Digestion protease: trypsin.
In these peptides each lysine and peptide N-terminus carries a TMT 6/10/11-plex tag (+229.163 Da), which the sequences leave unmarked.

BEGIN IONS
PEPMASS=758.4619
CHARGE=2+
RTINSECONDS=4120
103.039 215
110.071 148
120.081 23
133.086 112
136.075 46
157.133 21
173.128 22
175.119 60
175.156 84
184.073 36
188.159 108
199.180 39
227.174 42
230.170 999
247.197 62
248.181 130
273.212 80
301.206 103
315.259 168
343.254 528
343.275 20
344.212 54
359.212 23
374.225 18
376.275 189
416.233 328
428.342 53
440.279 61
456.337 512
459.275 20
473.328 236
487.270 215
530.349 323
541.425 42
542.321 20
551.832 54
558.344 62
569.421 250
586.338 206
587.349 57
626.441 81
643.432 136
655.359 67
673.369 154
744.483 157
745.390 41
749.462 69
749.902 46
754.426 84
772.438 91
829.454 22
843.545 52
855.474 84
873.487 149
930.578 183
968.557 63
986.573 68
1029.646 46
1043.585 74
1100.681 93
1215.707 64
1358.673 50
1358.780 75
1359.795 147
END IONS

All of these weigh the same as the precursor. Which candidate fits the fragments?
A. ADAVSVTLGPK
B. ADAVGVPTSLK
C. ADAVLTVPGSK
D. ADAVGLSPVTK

A, ADAVSVTLGPK.

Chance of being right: 99%
Annotated peaks:
230.170 tag ion
416.233 b2+
530.349 y3+
473.328 y2+
487.270 b3+
586.338 b4+
376.275 y1+
930.578 y7+
744.483 y5+
673.369 b5+
873.487 b7+
643.432 y4+
301.206 b1+
1100.681 y9+
772.438 b6+
754.426 b6-H2O+
855.474 b7-H2O+
273.212 a1+
1043.585 b9+
986.573 b8+
655.359 b5-H2O+
1215.707 y10+
968.557 b8-H2O+
558.344 a4+
843.545 y6+
1029.646 y8+
459.275 a3+